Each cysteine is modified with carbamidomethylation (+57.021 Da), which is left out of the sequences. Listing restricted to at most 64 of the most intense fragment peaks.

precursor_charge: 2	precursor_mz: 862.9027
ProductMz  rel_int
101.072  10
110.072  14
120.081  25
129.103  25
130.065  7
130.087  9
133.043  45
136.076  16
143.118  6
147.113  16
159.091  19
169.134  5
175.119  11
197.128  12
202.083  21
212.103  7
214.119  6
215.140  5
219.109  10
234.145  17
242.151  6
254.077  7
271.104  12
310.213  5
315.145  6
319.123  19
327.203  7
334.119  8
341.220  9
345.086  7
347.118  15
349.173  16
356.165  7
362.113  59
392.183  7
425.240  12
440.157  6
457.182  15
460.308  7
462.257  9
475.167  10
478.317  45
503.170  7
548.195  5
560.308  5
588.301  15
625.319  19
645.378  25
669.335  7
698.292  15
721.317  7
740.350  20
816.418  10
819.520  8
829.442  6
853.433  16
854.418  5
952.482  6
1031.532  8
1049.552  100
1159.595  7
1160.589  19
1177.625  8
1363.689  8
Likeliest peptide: SNCWQPVIDYIDSK
How sure: firm, 99%
Theoretical neutral mass: 1723.7876 Da; Mass error: +1.9 ppm; Share of listed intensity explained: 64%; Organism: Homo sapiens; Order not fixed by the main ion series: S1-N2, P6-V7
Fragment ions: 147.113 (y1), 234.145 (y2), 349.173 (y3), 462.257 (y4), 625.319 (y5), 740.350 (y6), 853.433 (y7), 1049.552 (y9), 1177.625 (y10), 1363.689 (y11), 202.083 (b2), 362.113 (b3), 548.195 (b4), 129.103 (y1-H2O), 130.087 (y1-NH3), 1031.532 (y9-H2O), 1159.595 (y10-H2O), 1160.589 (y10-NH3), 345.086 (b3-NH3), 334.119 (a3), 169.134 (int PV-CO), 197.128 (int PV), 310.213 (int PVI), 315.145 (int WQ), 319.123 (int CW-CO), 347.118 (int CW), 392.183 (int IDY), 425.240 (int PVID), 588.301 (int PVIDY), 101.072 (imm(Q)), 133.043 (imm(C(cam))), 136.076 (imm(Y)), 159.091 (imm(W))

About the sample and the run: Derived from Homo sapiens. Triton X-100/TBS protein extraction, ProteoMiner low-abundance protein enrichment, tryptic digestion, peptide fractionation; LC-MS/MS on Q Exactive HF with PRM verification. The sample: material: liver tissue; method: LC-MS/MS, Q Exactive HF. Method used for fragmentation: HCD.